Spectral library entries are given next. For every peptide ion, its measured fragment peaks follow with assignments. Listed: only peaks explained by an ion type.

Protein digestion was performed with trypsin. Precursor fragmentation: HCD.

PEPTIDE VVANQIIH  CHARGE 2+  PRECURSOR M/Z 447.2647
101.071 ... 118 (immonium Q)
110.071 ... 277 (immonium H)
156.077 ... 366 (y1)
171.149 ... 999 (a2)
199.144 ... 283 (b2)
251.151 ... 34 (y2-H2O)
269.161 ... 291 (y2)
270.182 ... 22 (b3)
314.146 ... 305 (internal ANQ)
355.234 ... 20 (internal QII)
356.193 ... 56 (internal NQI)
382.245 ... 48 (y3)
413.215 ... 46 (internal VANQ)
427.230 ... 276 (internal ANQI)
469.278 ... 26 (internal NQII)
493.277 ... 38 (y4-NH3)
510.303 ... 27 (y4)
624.348 ... 72 (y5)
678.363 ... 25 (y6-NH3)
695.384 ... 284 (y6)
794.453 ... 56 (y7)
Estimated confidence: 0.99

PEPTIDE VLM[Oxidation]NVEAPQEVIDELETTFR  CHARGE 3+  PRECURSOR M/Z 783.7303
101.071 ... 69 (immonium Q)
102.055 ... 182 (immonium E)
120.081 ... 164 (immonium F)
158.092 ... 34 (y1-NH3)
175.119 ... 154 (y1)
185.165 ... 150 (a2)
198.124 ... 59 (internal PQ-CO)
201.123 ... 77 (internal VE-CO)
213.160 ... 95 (b2)
226.119 ... 424 (internal PQ)
229.118 ... 122 (internal VE)
245.077 ... 87 (internal DE)
258.109 ... 52 (internal QE)
261.127 ... 34 (internal LM[Oxidation])
262.085 ... 102 (internal M[Oxidation]N)
296.197 ... 33 (b3-CH4SO)
297.156 ... 43 (internal APQ)
305.161 ... 64 (y2-NH3)
322.187 ... 90 (y2)
327.166 ... 48 (y5^2+)
355.161 ... 498 (internal PQE)
358.162 ... 75 (internal IDE)
360.196 ... 84 (b3)
361.154 ... 93 (internal M[Oxidation]NV)
375.170 ... 39 (internal LM[Oxidation]N)
406.208 ... 32 (y3-NH3)
423.236 ... 108 (y3)
426.198 ... 101 (internal EAPQ)
446.244 ... 38 (a4)
454.233 ... 129 (internal PQEV)
474.239 ... 153 (b4)
490.196 ... 43 (internal M[Oxidation]NVE)
524.283 ... 332 (y4)
545.312 ... 71 (a5)
556.283 ... 65 (b5-NH3)
573.307 ... 192 (b5)
635.315 ... 36 (y5-H2O)
638.350 ... 37 (b6-CH4SO)
653.326 ... 428 (y5)
682.341 ... 59 (internal PQEVID)
685.328 ... 50 (b6-NH3)
702.350 ... 159 (b6)
709.387 ... 70 (b7-CH4SO)
745.395 ... 46 (a7)
755.376 ... 64 (b7-H2O)
756.360 ... 176 (b7-NH3)
766.410 ... 372 (y6)
773.386 ... 434 (b7)
788.896 ... 35 (y13^2+)
877.443 ... 75 (y7-H2O)
895.452 ... 356 (y7)
992.466 ... 81 (y8-H2O)
998.498 ... 95 (b9)
1010.480 ... 999 (y8)
1105.553 ... 62 (y9-H2O)
1123.563 ... 730 (y9)
1127.538 ... 129 (b10)
1222.632 ... 221 (y10)
1226.606 ... 40 (b11)
1333.660 ... 33 (y11-H2O)
1351.673 ... 184 (y11)
Estimated confidence: 0.99

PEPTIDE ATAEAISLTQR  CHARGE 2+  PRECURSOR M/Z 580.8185
101.071 ... 40 (immonium Q)
145.097 ... 524 (a2)
155.082 ... 365 (b2-H2O)
173.092 ... 796 (b2)
173.129 ... 96 (internal IS-CO)
175.120 ... 161 (y1)
187.144 ... 74 (internal LT-CO)
201.087 ... 288 (internal AE)
201.123 ... 97 (internal IS)
215.139 ... 111 (internal LT)
226.119 ... 391 (b3-H2O)
244.129 ... 29 (b3)
272.125 ... 237 (internal AEA)
272.161 ... 29 (internal AIS)
302.135 ... 92 (internal TAE)
345.176 ... 53 (a4)
355.161 ... 73 (b4-H2O)
373.171 ... 157 (b4)
387.197 ... 47 (y3-NH3)
404.226 ... 136 (y3)
416.216 ... 43 (a5)
426.198 ... 83 (b5-H2O)
444.209 ... 115 (b5)
517.309 ... 102 (y4)
539.282 ... 58 (b6-H2O)
587.317 ... 48 (y5-NH3)
604.341 ... 999 (y5)
699.416 ... 35 (y6-H2O)
717.426 ... 636 (y6)
788.462 ... 826 (y7)
899.494 ... 64 (y8-H2O)
917.504 ... 381 (y8)
988.536 ... 450 (y9)
Estimated confidence: 0.99